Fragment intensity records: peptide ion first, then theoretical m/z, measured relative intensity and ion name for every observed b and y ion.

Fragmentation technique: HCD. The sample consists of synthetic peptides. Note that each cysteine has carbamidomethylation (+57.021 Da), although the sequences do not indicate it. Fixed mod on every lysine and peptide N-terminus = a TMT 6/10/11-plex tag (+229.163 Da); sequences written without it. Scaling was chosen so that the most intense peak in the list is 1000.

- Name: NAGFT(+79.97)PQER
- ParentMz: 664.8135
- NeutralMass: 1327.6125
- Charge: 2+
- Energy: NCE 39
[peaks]
(175.119 360) = y1
(304.162 80) = y2
(344.213 250) = b1
(415.250 170) = b2
(432.220 10) = y3
(472.272 250) = b3
(529.273 1000) = y4
(619.340 210) = b4
END

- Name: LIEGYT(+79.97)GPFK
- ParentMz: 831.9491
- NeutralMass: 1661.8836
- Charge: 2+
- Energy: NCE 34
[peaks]
(343.254 910) = b1
(376.276 590) = y1
(456.338 520) = b2
(523.344 40) = y2
(585.381 500) = b3
(620.397 270) = y3
(642.402 300) = b4
(677.418 1000) = y4
(805.466 200) = b5
END

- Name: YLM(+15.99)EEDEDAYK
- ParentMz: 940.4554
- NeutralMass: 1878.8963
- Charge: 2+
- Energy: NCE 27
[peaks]
(376.276 400) = y1
(393.234 410) = b1
(506.318 300) = b2
(539.339 170) = y2
(610.376 1000) = y3
(653.353 110) = b3
(725.403 130) = y4
(782.396 80) = b4
(854.446 410) = y5
(911.438 120) = b5
(969.473 160) = y6
(1026.465 250) = b6
(1098.515 140) = y7
(1155.508 60) = b7
(1227.558 110) = y8
(1270.535 340) = b8
(1341.572 60) = b9
(1374.593 90) = y9
(1487.677 70) = y10
(1504.635 60) = b10
END

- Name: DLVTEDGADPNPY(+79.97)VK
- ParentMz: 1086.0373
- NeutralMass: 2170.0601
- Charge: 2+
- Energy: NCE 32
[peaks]
(345.197 410) = b1
(376.276 610) = y1
(458.281 330) = b2
(475.344 170) = y2
(557.350 490) = b3
(658.397 150) = b4
(718.374 30) = y3
(787.440 140) = b5
(815.427 660) = y4
(902.467 470) = b6
(913.942 10) = y14^2+
(929.469 50) = y5
(959.488 90) = b7
(1026.522 1000) = y6
(1030.525 140) = b8
(1141.549 50) = y7
(1145.552 910) = b9
(1242.605 20) = b10
(1269.608 110) = y9
(1356.648 110) = b11
(1384.635 30) = y10
(1614.725 30) = y12
(1795.799 10) = b14
END

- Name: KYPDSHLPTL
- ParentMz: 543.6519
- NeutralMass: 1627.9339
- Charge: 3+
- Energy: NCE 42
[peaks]
(132.102 30) = y1
(233.150 230) = y2
(294.218 30) = b1^2+
(330.202 210) = y3
(375.749 90) = b2^2+
(424.276 10) = b3^2+
(481.789 1000) = b4^2+
(525.305 540) = b5^2+
(580.345 440) = y5
(587.428 80) = b1
(593.835 320) = b6^2+
(650.377 20) = b7^2+
(750.491 40) = b2
(962.571 70) = b4
(1049.603 50) = b5
END

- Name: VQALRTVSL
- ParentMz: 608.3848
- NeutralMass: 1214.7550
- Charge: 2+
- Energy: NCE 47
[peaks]
(132.102 170) = y1
(219.134 250) = y2
(329.239 450) = b1
(399.263 200) = b5^2+
(449.787 80) = b6^2+
(457.297 690) = b2
(499.321 50) = b7^2+
(528.334 1000) = b3
(542.837 30) = b8^2+
(575.351 80) = y5
(641.418 380) = b4
(688.435 50) = y6
(759.472 70) = y7
(887.531 100) = y8
END

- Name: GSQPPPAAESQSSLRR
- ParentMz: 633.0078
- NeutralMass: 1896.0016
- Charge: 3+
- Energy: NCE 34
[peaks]
(175.119 250) = y1
(417.233 500) = y7^2+
(502.282 1000) = b3
(698.371 500) = y13^2+
(861.952 250) = b15^2+
END

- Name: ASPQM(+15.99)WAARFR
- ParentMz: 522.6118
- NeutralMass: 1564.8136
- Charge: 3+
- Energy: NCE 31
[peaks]
(175.119 789) = y1
(239.648 19) = y3^2+
(275.166 58) = y4^2+
(301.207 192) = b1
(310.685 135) = y5^2+
(322.187 173) = y2
(388.239 750) = b2
(403.725 289) = y6^2+
(477.242 154) = y7^2+
(485.292 38) = b3
(549.326 212) = y4
(589.798 58) = y9^2+
(613.351 1000) = b4
(620.363 308) = y5
(622.824 212) = b9^2+
(633.314 115) = y10^2+
(760.386 385) = b5
(806.442 192) = y6
END

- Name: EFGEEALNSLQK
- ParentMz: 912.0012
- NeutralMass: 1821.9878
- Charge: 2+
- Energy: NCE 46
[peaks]
(359.213 1000) = b1
(376.276 340) = y1
(504.334 140) = y2
(506.281 230) = b2
(563.303 220) = b3
(617.418 40) = y3
(692.345 380) = b4
(704.450 40) = y4
(818.493 30) = y5
(821.388 430) = b5
(892.425 210) = b6
(1005.509 50) = b7
(1119.552 40) = b8
END

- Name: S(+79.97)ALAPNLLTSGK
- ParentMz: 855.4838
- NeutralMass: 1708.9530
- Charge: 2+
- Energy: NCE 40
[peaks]
(376.276 580) = y1
(397.169 540) = b1
(433.297 690) = y2
(468.206 190) = b2
(520.329 890) = y3
(581.290 670) = b3
(621.377 1000) = y4
(652.327 370) = b4
(734.461 470) = y5
(847.545 210) = y6
(863.423 40) = b6
(961.588 100) = y7
(1058.641 920) = y8
(1129.678 240) = y9
(1242.762 70) = y10
(1313.799 50) = y11
END

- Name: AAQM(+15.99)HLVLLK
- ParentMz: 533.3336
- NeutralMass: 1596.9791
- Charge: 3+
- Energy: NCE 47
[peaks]
(301.207 150) = b1
(372.244 370) = b2
(376.276 490) = y1
(392.702 110) = b5^2+
(449.244 20) = b6^2+
(489.360 340) = y2
(500.303 1000) = b3
(602.444 240) = y3
(647.338 260) = b4
(701.512 160) = y4
(784.397 20) = b5
(814.596 30) = y5
END